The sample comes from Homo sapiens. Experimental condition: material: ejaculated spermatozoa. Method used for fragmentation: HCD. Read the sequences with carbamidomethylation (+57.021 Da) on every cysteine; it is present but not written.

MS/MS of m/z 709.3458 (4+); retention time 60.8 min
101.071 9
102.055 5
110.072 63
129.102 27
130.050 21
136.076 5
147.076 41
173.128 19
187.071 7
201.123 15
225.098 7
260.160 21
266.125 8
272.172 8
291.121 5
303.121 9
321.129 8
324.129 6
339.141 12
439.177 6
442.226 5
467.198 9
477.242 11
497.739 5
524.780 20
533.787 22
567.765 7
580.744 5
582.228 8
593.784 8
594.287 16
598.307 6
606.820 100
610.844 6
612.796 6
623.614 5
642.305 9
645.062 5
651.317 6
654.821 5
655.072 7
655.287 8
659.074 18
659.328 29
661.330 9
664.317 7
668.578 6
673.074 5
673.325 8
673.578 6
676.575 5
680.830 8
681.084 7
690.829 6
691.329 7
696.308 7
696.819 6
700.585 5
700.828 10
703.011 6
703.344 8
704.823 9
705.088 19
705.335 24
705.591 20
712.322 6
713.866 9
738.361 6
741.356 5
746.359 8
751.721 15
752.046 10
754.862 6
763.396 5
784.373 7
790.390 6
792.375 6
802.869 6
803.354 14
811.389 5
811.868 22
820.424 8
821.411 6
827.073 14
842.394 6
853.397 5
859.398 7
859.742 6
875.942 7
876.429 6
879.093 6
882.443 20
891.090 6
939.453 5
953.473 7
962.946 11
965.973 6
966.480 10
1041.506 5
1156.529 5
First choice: NSHQN(+0.98)KGHYQNVVDVREEHSSKLQ (confidence 0.75); alternatively NSHQNKGHYQ(+0.98)NVVDVREEHSSKLQ (confidence 0.10)
Protein match: Semenogelin-2 (SEMG2, Q02383)
Residues: 212-235
Measured neutral mass: 2833.354 Da
What each peak is for the first candidate: immonium Q 101.071, immonium E 102.055, immonium H 110.072, y1-NH3 130.050, immonium Y 136.076, y1 147.076, b4-H2O++ 225.098, y2 260.160, HQ internal 266.125, b3-H2O 321.129, b3 339.141, b4 467.198, b5 582.228, y10-NH3++ 598.307, y10++ 606.820, b11++ 655.287, y22++++ 659.074, y22++++ M+1 659.328, y23++++ 680.830, y23++++ M+1 681.084, b12-NH3++ 696.308, b12++ 704.823, prec-NH3++++ 705.088, prec-NH3++++ M+1 705.335, prec-NH3++++ M+2 705.591, y12++ 713.866, y19+++ 751.721, y13++ 763.396, b14-H2O++ 802.869, b14-NH3++ 803.354, y7-NH3 811.389, b14++ 811.868, y14++ 820.424, y15-NH3++ 875.942, b16++ 939.453, y16++ 965.973, y16++ M+1 966.480